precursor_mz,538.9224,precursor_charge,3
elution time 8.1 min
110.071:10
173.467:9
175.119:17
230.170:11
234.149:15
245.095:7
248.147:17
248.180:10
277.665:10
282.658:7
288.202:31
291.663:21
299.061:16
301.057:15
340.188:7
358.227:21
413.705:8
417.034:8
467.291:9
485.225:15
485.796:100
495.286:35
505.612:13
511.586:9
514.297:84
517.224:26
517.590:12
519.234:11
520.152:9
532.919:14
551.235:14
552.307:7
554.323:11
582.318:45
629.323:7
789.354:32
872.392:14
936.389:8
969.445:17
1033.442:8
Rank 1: (+229.16)-QHSPM(+15.99)C(+57.02)DPELR
Estimated probability: 99%
Close rivals: none found
Modifications: a TMT 6/10/11-plex tag on the N-terminus, oxidation on M5 and carbamidomethylation on C6
Formula: C63[13C]4H108N19[15N]O22S2
Monoisotopic mass: 1613.7493 Da
Precursor error: -2.4 ppm
Backbone bonds with an ion: 9 of 10
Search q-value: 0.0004
Observed mass: 1613.745 Da
Stretches of unproven order: P8-E9
Ion assignments: imm H = 110.071; y1 = 175.119; intact tag = 230.170; int(PM(+15.99)) = 245.095; b2^2+ = 248.147; b3-H2O^2+ = 282.658; y2 = 288.202; b3^2+ = 291.663; b4^2+ = 340.188; b1 = 358.227; b5^2+ = 413.705; a2 = 467.291; y8-CH4SO^2+ = 485.225; b2 = 495.286; y4 = 514.297; y8^2+ = 517.224; precursor-CH4SO^3+ = 517.590; int(PM(+15.99)C(+57.02)D) = 520.152; precursor-H2O^3+ = 532.919; b7^2+ = 551.235; a3 = 554.323; b3 = 582.318; y5 = 629.323; y6 = 789.354; y7-CH4SO = 872.392; y7 = 936.389; y8-CH4SO = 969.445; y8 = 1033.442

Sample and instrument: The analysed material came from Thermochaetoides thermophila. Sample conditions: strain: CGMCC 3.17990; material: mycelium; medium: CCM medium; time: 3 days growth; temperature: 30, 50 and 55 °C mixed in one TMT set; fraction: 2. Proteins were proteolysed with trypsin. These are HCD spectra acquired on Q Exactive Plus.